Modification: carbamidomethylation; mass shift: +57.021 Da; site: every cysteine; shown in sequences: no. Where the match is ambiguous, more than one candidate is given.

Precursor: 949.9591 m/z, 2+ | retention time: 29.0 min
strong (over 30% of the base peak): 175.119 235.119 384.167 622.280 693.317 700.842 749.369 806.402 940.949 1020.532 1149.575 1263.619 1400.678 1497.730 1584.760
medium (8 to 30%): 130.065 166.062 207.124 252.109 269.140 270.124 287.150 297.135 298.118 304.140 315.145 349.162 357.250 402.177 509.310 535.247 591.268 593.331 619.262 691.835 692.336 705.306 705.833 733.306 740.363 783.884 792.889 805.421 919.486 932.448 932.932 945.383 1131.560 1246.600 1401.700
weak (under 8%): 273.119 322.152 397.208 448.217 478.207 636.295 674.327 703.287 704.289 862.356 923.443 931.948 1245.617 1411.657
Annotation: {"y1 +R": 175.119, "y4 +GTD": 448.217, "y5 +S": 535.247, "y6 +S": 622.280, "y7 +A": 693.317, "y8 +L": 806.402, "y9 +I": 919.486, "y10 +T": 1020.532, "y11 +E": 1149.575, "y12 +N": 1263.619, "y13 +H": 1400.678, "y13^2+": 700.842, "y14 +P": 1497.730, "y14^2+": 749.369, "y15 +S": 1584.760, "y15^2+": 792.889, "b2 +QW": 315.145, "b3 +S": 402.177, "b5 +PH": 636.295, "y2-NH3": 273.119, "y11-H2O": 1131.560, "y12-H2O": 1245.617, "y12-NH3": 1246.600, "y13-H2O^2+": 691.835, "y13-NH3^2+": 692.336, "y14-H2O^2+": 740.363, "y15-H2O^2+": 783.884, "b2-H2O": 297.135, "b2-NH3": 298.118, "b3-H2O": 384.167, "b5-NH3": 619.262, "b6-NH3": 733.306, "b7-NH3": 862.356, "b12-NH3^2+": 674.327, "a2": 287.150, "parent-H2O^2+": 940.949, "PH-CO internal": 207.124, "PH internal": 235.119, "HN internal": 252.109, "SPH-H2O internal": 304.140, "SPH internal": 322.152, "PHN internal": 349.162, "PHNE internal": 478.207}
Top candidate: QWSPHNETILASSGTDR [90%]
Mods: none; Molecular formula: C80H123N25O29; Calculated mass: 1897.8919 Da; Precursor error: +6.2 ppm; Measured neutral mass: 1897.904 Da

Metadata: Source species: Homo sapiens. Sample conditions: clinical group: histologically normal; time: adult; material: monocytes; extract: basic reversed-phase peptide fractionation; method: basic reversed-phase fractionation, LTQ Orbitrap Elite; fraction: 05. Method used for fragmentation: HCD.